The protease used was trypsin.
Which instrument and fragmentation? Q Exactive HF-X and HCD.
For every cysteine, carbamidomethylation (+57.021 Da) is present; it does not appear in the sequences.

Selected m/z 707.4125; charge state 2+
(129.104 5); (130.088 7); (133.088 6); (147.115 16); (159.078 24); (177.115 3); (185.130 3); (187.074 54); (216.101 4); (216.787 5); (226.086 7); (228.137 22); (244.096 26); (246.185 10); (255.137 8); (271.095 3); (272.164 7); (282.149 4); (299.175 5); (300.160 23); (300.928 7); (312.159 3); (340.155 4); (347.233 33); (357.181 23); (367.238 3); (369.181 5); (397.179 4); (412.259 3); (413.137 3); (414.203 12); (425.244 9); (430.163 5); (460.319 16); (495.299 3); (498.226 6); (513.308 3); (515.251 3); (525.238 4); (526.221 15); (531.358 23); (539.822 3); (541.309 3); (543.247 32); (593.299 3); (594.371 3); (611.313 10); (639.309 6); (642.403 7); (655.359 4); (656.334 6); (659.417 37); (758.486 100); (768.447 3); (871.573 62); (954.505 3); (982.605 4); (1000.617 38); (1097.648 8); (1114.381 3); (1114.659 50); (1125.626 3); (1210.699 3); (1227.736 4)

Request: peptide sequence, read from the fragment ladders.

From precursor m/z 707.4125 and charge 2+, the neutral mass comes to 1412.810 Da.

y ions read from the C-terminal end; the starting point is water plus a proton (19.018):
y1 147.115: +128.097 = K
y2 246.185: +99.070 = V
y3 347.233: +101.048 = T
y4 460.319: +113.086 = L/I
y5 531.358: +71.039 = A
y6 659.417: +128.059 = Q
y7 758.486: +99.069 = V
y8 871.573: +113.087 = L/I
y9 1000.617: +129.044 = E
y10 1114.659: +114.042 = N
y11 1227.736: +113.077 = L/I
Gap from the last y ion to MH+: 186.08 = perhaps W, or A + D, or E + G, or S + V (order unknown)

b series read N-terminus first; origin at a proton (1.007):
b? 187.074: +186.067 = perhaps W, or A + D, or E + G (order unknown)
b? 300.160: +113.086 = L/I
b? 414.203: +114.043 = N
b? 543.247: +129.044 = E
b? 656.334: +113.087 = L/I
b? 954.505: +298.171 = residues not identified by this step

Result: [186.067]LNELVQALTVK, incomplete where a mass is shown. Leu and Ile weigh the same, so both are written L.

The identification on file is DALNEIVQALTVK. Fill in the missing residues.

DA accounts for the 186.067 gap (calc. 186.064).
Whole peptide: calculated 1412.787 Da, measured 1412.810.

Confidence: very strong
Fragment matches: 758.486 (y7+) | 871.573 (y8+) | 187.074 (b2+) | 1114.659 (y10+) | 1000.617 (y9+) | 659.417 (y6+) | 347.233 (y3+) | 543.247 (b5+) | 244.096 (internal-NE) | 159.078 (a2+) | 357.181 (internal-LNE) | 300.160 (b3+) | 531.358 (y5+) | 228.137 (internal-LN) | 147.115 (y1+) | 460.319 (y4+) | 526.221 (b5-NH3+) | 414.203 (b4+) | 246.185 (y2+) | 226.086 (internal-NE-H2O) | 130.088 (y1-NH3+) | 272.164 (a3+) | 639.309 (b6-NH3+) | 656.334 (b6+) | 299.175 (internal-ALN) | 129.104 (y1-H2O+) | 982.605 (y9-H2O+) | 1227.736 (y11+) | 216.101 (internal-NE-CO) | 397.179 (b4-NH3+) | 282.149 (b3-H2O+) | 525.238 (b5-H2O+) | 515.251 (a5+) | 954.505 (b9+) | 412.259 (internal-IVQA) | 185.130 (internal-AL)